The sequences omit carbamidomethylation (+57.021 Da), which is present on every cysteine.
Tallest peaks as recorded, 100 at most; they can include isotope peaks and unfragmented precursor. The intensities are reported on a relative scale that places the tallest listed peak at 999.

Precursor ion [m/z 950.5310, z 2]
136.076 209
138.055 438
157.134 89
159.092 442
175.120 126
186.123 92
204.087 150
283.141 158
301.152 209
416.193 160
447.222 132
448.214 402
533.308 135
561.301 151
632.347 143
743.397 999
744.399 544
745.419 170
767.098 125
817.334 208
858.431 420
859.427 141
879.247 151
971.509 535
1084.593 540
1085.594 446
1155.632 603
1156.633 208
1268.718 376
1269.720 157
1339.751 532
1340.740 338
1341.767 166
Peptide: GKDFLALALLDGHVQFR, firm
Mods: none
Calculated monoisotopic mass: 1899.0367 Da
Backbone bonds with an ion: 11 of 16
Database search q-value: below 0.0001
Protein: Agrin (Agrn, A2ASQ1)
Taxon: Mus musculus
Measured neutral mass: 1899.047 Da
Order not fixed by the main ion series: G1-K2, G12-F16
Fragment assignments: 175.120 (y1) | 186.123 (b2) | 283.141 (b3-H2O) | 301.152 (b3) | 447.222 (int DFLA) | 448.214 (b4) | 533.308 (a5) | 561.301 (b5) | 632.347 (b6) | 743.397 (y6) | 744.399 (y6 isotope) | 745.419 (b7) | 858.431 (y7) | 859.427 (y7 isotope) | 971.509 (y8) | 1084.593 (y9) | 1085.594 (y9 isotope) | 1155.632 (y10) | 1156.633 (y10 isotope) | 1268.718 (y11) | 1269.720 (y11 isotope) | 1339.751 (y12)

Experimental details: Sample from Mus musculus. Conditions of this sample: strain: GAN-KP gastric cancer cells; material: extracellular vesicles from conditioned medium. The proteins were cleaved with trypsin. MS/MS acquired on Q Exactive.